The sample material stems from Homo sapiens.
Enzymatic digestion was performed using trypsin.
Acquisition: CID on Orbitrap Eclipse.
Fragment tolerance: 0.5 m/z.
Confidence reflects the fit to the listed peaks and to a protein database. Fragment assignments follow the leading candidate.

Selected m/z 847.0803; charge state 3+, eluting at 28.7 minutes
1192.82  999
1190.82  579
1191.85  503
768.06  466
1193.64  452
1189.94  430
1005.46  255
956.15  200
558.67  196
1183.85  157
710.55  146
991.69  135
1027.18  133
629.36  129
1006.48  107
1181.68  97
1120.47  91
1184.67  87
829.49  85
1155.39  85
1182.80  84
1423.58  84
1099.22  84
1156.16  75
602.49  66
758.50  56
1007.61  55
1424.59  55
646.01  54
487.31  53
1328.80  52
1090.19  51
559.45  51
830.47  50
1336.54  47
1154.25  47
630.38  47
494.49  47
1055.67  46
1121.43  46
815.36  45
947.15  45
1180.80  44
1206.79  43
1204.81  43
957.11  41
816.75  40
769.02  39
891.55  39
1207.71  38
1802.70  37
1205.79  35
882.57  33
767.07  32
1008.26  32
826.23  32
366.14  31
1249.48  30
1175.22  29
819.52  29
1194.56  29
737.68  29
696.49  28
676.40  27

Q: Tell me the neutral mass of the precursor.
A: Applying (m/z − 1.00728) × 3 yields 2538.219 Da.

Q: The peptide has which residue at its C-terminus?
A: Arginine [R].

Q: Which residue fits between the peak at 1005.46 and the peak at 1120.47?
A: Between the peaks lies a gap of 115.01, matching aspartate (D), for which the residue mass is 115.03.

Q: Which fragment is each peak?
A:
487.31 y5+
558.67 b4++
602.49 b5++
629.36 y7+
630.38 y7+ iso1
646.01 b6++
710.55 b7++
737.68 b1+
758.50 y8+
768.06 b8++
882.57 b10-H2O++
891.55 b10++
947.15 b11-H2O++
956.15 b11++
991.69 b12++
1005.46 y10+
1006.48 y10+ iso1
1027.18 b13++
1055.67 b14++
1090.19 b15-H2O++
1099.22 b15++
1120.47 y11+
1121.43 y11+ iso1
1249.48 y12+
1336.54 y13+
1423.58 y14+
1424.59 y14+ iso1
1802.70 y17+

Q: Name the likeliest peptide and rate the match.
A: [TMTpro]-K[TMTpro]SYESSEDC[Carbamidomethyl]SEAAGSPAR
Certainty: 0.99

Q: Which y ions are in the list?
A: y5, y7, y8, y10, y11, y12, y13, y14 and y17.